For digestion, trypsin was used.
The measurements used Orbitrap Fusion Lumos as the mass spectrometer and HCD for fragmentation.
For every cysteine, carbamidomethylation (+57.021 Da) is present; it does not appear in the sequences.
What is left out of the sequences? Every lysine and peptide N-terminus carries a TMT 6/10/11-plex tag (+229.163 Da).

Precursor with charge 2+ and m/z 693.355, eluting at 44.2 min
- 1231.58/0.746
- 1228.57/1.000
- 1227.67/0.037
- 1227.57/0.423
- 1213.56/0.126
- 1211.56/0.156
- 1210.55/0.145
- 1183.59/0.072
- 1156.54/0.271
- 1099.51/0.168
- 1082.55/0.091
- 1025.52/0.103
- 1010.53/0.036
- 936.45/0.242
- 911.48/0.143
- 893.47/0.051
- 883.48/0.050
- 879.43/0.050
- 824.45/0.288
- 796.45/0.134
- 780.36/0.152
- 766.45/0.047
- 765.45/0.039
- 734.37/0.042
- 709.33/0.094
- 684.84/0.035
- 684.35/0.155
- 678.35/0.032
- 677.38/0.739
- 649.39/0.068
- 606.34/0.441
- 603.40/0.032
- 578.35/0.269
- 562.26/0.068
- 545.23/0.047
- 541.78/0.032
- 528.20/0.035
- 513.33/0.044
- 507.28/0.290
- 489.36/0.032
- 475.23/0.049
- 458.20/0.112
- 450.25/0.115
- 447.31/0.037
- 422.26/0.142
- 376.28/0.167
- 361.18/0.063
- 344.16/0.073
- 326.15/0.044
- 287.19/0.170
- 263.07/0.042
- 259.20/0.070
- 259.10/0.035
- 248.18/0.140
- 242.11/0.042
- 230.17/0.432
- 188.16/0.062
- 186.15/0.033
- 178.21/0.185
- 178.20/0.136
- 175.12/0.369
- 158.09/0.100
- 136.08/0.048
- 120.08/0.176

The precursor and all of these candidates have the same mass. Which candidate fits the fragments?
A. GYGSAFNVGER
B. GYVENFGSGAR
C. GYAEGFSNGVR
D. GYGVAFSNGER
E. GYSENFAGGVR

Candidate D.

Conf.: very strong
Matched peaks:
175.12	y1
361.18	y3
475.23	y4
562.26	y5
709.33	y6
780.36	y7
879.43	y8
936.45	y9
1099.51	y10
287.19	b1
450.25	b2
507.28	b3
606.34	b4
677.38	b5
824.45	b6
911.48	b7
1025.52	b8
1082.55	b9
158.09	y1-NH3
344.16	y3-NH3
458.20	y4-NH3
545.23	y5-NH3
893.47	b7-H2O
259.20	a1
422.26	a2
578.35	a4
649.39	a5
796.45	a6
883.48	a7
684.35	prec-H2O^2+
684.84	prec-NH3^2+
259.10	internal-SNG
120.08	immonium F
136.08	immonium Y
230.17	tag ion